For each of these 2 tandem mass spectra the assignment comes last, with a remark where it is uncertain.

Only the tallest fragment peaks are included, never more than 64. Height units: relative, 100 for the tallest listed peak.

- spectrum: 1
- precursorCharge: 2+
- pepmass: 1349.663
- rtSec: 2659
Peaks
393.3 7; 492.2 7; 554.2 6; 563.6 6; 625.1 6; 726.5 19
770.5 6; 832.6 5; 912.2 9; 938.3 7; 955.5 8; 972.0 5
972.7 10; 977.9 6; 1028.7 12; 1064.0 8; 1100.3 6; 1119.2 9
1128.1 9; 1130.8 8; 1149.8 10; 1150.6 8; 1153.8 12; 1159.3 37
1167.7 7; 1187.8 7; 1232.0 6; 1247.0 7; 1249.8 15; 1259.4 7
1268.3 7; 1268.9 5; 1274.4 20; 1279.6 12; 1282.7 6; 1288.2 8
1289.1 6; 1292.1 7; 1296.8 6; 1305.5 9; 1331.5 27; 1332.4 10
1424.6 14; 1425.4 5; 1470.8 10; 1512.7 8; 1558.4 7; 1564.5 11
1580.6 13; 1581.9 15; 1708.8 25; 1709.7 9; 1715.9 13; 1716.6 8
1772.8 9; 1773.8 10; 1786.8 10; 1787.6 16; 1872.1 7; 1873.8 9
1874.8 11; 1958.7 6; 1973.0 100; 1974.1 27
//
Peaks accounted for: y7 492.2 | b6-H2O 554.2 | b7-H2O 625.1 | y9 726.5 | y11 912.2 | y23++ 1028.7 | y24++ 1064.0 | b12-H2O 1100.3 | y25-H2O++ 1119.2 | y25++ 1128.1 | b25-H2O++ 1159.3 | y28++ 1249.8 | b13 1274.4 | y17 1424.6 | b15 1470.8 | y18 1580.6 | y20 1708.8 | y20 13C 1709.7 | b18 1715.9 | b19 1786.8 | y21 1872.1 | b20 1873.8 | b20 13C 1874.8 | b21 1973.0 | b21 13C 1974.1
Possible sequences:
1. SLGSVQAPSYGARPVSSAASVYAGAGGSGS (secure, 99%)
Calculated mass: 2697.2994 Da
Order not shown by the fragments: S1-L2, G3-V5, P8-S9, G11-A12, P14-V15, S16-A18, Y22-A23, G24-S30

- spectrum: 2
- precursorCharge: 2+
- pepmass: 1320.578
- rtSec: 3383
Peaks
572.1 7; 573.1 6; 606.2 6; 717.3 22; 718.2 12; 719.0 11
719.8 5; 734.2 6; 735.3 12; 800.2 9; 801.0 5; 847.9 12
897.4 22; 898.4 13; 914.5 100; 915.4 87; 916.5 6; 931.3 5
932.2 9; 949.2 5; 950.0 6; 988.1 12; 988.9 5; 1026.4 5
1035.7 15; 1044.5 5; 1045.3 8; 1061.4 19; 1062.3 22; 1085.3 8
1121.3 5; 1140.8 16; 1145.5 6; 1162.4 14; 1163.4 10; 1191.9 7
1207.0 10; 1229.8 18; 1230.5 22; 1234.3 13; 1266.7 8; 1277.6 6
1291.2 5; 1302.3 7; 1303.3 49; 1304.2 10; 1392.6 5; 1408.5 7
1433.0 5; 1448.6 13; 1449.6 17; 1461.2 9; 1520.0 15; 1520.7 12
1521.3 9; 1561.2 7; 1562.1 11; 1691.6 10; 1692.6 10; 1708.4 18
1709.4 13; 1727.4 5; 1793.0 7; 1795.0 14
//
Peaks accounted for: y8-H2O 717.3 | y8-H2O 13C 718.2 | y8 735.3 | y19++ 897.4 | y21++ 1026.4 | y14 1277.6 | b14 1448.6
Possible sequences:
1. ADVEDGEETC[Carbamidomethyl]ALASHSGSSGSKSGGDK at M+2 (favoured, 80%)

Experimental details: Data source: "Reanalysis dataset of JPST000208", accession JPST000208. The biological material was derived from Homo sapiens. Conditions of this sample: material: cultured cells; health: colorectal cancer; mixed cell lines: SW480 (non-metastatic) and SW620 (metastatic). The proteins underwent trypsin digestion. The experiment used LTQ Orbitrap Velos as its mass spectrometer. Fragment m/z values are accurate only to about 0.5.